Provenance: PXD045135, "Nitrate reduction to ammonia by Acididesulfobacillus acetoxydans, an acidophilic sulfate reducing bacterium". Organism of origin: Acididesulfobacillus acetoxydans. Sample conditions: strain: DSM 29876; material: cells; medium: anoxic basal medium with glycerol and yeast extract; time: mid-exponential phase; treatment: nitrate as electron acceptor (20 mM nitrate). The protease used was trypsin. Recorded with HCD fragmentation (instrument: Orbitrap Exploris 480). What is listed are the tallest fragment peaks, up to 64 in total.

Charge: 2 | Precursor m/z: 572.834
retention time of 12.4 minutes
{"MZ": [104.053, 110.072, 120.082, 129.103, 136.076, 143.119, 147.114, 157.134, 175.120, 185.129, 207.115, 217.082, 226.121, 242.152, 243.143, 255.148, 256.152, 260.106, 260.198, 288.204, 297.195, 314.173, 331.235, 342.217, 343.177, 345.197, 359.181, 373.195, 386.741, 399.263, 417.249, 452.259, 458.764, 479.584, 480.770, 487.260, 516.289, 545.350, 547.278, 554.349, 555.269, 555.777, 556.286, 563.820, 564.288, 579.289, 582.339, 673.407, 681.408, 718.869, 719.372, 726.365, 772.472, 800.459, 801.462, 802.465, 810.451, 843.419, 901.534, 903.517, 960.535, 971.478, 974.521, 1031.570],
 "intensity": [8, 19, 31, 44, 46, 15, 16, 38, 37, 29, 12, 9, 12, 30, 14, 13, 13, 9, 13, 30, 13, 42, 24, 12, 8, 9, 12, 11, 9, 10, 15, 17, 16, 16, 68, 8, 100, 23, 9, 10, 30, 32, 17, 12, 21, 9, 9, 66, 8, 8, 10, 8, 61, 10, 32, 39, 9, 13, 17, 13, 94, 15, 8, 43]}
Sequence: IAGMVQKELR
Probability: 0.99
Molecular formula: C49H89N15O14S; Calculated mass: 1143.6434 Da; Explained intensity: 50%; Bonds covered: 9 of 9; Organism: Acididesulfobacillus acetoxydans; Measured neutral mass: 1143.653 Da
Identified fragments: 175.120 is y1 | 288.204 is y2 | 417.249 is y3 | 545.350 is y4 | 673.407 is y5 | 772.472 is y6 | 386.741 is y6(2+) | 903.517 is y7 | 452.259 is y7(2+) | 960.535 is y8 | 480.770 is y8(2+) | 1031.570 is y9 | 516.289 is y9(2+) | 185.129 is b2 | 242.152 is b3 | 373.195 is b4 | 157.134 is a2 | 345.197 is a4 | 563.820 is precursor-H2O(2+) | 260.106 is internal AGM | 104.053 is immonium M